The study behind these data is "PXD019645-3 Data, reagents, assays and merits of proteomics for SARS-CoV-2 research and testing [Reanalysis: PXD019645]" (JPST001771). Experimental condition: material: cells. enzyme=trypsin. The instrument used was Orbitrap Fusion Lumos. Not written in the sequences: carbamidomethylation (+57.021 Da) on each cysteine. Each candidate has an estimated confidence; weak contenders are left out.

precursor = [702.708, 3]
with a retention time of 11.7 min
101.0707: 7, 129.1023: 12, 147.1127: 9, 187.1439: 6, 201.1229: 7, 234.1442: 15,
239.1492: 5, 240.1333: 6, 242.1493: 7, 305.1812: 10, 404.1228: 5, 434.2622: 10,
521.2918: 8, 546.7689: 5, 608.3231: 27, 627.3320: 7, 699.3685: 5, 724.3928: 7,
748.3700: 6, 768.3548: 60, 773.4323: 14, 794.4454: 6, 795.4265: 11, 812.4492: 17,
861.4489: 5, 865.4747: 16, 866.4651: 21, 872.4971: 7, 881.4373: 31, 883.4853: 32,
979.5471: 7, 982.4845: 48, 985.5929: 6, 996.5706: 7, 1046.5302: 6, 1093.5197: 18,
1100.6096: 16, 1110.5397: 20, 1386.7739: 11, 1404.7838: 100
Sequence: QKLEELAALQTLCSSSISK 99%
Modifications: only the fixed ones; Monoisotopic mass: 2105.1038 Da; Explained intensity: 67%; Bond coverage: 11 of 18; Observed mass: 2105.102 Da; Stretches of unproven order: Q1-A7, S16-I17
Interpreted peaks: a1+ at 101.0707; y1-H2O+ at 129.1023; y1+ at 147.1127; SI internal at 201.1229; y2+ at 234.1442; b2-H2O+ at 239.1492; b2-NH3+ at 240.1333; LQ internal at 242.1493; y4+ at 434.2622; y5+ at 521.2918; y10-H2O++ at 546.7689; y6+ at 608.3231; b6-NH3+ at 724.3928; y7+ at 768.3548; b7-H2O+ at 794.4454; b7-NH3+ at 795.4265; b7+ at 812.4492; b8-H2O+ at 865.4747; b8-NH3+ at 866.4651; y8+ at 881.4373; b8+ at 883.4853; b9-NH3+ at 979.5471; y9+ at 982.4845; b9+ at 996.5706; y10-NH3+ at 1093.5197; y10+ at 1110.5397